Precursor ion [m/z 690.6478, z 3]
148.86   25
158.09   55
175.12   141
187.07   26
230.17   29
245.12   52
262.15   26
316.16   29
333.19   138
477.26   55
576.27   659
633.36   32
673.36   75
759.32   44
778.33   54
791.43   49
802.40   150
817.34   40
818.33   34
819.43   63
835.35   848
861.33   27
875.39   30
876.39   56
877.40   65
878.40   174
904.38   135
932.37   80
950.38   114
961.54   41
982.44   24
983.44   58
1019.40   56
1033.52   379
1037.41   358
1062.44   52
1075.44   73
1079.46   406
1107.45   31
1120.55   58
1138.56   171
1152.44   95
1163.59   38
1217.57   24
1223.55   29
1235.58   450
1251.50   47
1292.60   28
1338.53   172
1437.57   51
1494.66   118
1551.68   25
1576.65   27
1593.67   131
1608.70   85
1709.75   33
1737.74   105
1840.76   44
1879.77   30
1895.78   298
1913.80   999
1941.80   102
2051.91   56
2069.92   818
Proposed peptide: [TMTpro]-GDRGEVDSN[Deamidated]GSDGGEASR
Match confidence: very strong
Competing matches: n/a
Mods: a TMTpro tag on the N-terminus and deamidation on N9
Calculated monoisotopic mass: 2068.9218 Da
Error: -0.1 ppm
Bonds covered: 14 of 17
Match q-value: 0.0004
Protein: Lysine-specific demethylase 3B (Kdm3b, Q6ZPY7)
Protein's organism: Mus musculus
Stretches of unproven order: G1-D2, G4-E5, S11-D12
Fragment annotation:
y1-NH3	158.09
y1	175.12
internal GE	187.07
y2-NH3	245.12
y2	262.15
y3-NH3	316.16
y3	333.19
b2	477.26
y6	576.27
b3	633.36
b4-NH3	673.36
y8	778.33
a5	791.43
b5-NH3	802.40
y9-H2O	817.34
y9-NH3	818.33
b5	819.43
y9	835.35
y10-H2O	932.37
y10	950.38
y11-H2O	1019.40
b7	1033.52
y11	1037.41
b8	1120.55
y12	1152.44
b9-H2O	1217.57
b9	1235.58
y13	1251.50
b10	1292.60
y15	1437.57
b12	1494.66
b13	1551.68
y16-NH3	1576.65
y16	1593.67
b14	1608.70
a15	1709.75
b15	1737.74
precursor	2069.92

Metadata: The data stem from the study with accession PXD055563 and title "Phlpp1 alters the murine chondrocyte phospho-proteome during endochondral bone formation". This sample is of Mus musculus origin. Protease used: trypsin. What were the spectra measured on? Orbitrap Fusion Lumos.